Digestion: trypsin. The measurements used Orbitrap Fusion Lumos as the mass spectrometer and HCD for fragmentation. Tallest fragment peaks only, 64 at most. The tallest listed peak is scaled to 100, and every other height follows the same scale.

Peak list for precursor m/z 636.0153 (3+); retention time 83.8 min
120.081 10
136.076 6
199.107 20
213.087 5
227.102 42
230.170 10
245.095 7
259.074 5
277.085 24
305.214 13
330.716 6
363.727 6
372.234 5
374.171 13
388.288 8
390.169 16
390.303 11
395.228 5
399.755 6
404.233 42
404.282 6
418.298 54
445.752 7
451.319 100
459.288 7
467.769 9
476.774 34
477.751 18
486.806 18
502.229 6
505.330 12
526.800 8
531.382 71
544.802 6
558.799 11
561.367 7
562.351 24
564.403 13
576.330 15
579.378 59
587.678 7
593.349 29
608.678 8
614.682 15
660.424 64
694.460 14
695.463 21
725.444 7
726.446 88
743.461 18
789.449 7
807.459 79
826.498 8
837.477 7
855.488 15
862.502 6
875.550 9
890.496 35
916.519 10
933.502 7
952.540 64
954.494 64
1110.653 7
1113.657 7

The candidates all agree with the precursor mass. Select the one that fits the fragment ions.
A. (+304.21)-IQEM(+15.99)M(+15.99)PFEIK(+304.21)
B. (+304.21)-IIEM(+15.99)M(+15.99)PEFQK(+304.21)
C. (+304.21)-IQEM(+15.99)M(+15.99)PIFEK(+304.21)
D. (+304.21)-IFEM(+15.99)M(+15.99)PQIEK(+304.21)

B, which is (+304.21)-IIEM(+15.99)M(+15.99)PEFQK(+304.21). Tally of matched b and y ions: 3 for A, 12 for B, 2 for C and 2 for D.

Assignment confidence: 0.99
Peak assignments:
451.319	y1 +K(+304.21)
579.378	y2 +Q
726.446	y3 +F
363.727	y3++
855.488	y4 +E
952.540	y5 +P
476.774	y5++
418.298	b1 +(+304.21)-I
531.382	b2 +I
660.424	b3 +E
807.459	b4 +M(+15.99)
954.494	b5 +M(+15.99)
561.367	y2-H2O
562.351	y2-NH3
837.477	y4-H2O
467.769	y5-H2O++
743.461	b4-CH4SO
789.449	b4-H2O
890.496	b5-CH4SO
390.303	a1
614.682	precursor-CH4SO+++
199.107	int PE-CO
227.102	int PE
245.095	int M(+15.99)P
259.074	int EM(+15.99)-H2O
277.085	int EM(+15.99)
374.171	int PEF
390.169	int IEM(+15.99)
502.229	int PEFQ
120.081	F immonium
305.214	whole tag